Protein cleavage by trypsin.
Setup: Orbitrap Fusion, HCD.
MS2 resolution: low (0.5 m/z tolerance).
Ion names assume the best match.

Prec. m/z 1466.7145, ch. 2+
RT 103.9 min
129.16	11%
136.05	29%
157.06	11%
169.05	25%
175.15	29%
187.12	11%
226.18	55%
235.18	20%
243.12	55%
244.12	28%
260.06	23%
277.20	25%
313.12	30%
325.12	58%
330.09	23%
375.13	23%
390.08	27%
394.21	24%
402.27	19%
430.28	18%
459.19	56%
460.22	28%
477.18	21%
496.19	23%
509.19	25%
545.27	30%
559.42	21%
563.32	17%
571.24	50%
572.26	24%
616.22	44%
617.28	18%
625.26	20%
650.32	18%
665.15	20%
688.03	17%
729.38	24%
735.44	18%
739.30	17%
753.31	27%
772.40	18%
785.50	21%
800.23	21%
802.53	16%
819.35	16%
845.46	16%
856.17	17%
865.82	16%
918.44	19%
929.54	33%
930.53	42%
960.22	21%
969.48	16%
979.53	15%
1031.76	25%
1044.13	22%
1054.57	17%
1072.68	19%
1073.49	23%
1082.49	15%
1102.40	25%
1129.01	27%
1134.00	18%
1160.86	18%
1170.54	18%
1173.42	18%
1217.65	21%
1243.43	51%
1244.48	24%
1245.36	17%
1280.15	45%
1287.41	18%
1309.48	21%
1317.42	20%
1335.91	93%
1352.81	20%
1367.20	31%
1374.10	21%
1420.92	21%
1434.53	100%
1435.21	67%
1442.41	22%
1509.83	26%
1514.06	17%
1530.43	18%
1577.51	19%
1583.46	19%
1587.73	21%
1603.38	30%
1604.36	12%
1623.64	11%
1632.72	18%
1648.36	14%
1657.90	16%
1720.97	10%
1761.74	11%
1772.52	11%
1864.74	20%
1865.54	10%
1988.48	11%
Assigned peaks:
129.16	y1-H2O
235.18	a2
243.12	y2-NH3
260.06	y2
545.27	y4
616.22	y5
729.38	y6
802.53	b7
960.22	b9
1173.42	y10
1335.91	y24 2+
1587.73	b14
Candidate sequences: {"M(ox)DPTRGQSAAEWLQTAEEADIAWVLK": "99%"}
Formula: C128H198N34O43S; Error: +2.4 ppm; Explained intensity: 15%; Bond coverage: 9 of 25; Observed mass: 2931.414 Da; Stretches of unproven order: M1-D2, P3-Q7, S8-A9, A10-Q14, T15-A16, E17-D20, W23-V24, L25-K26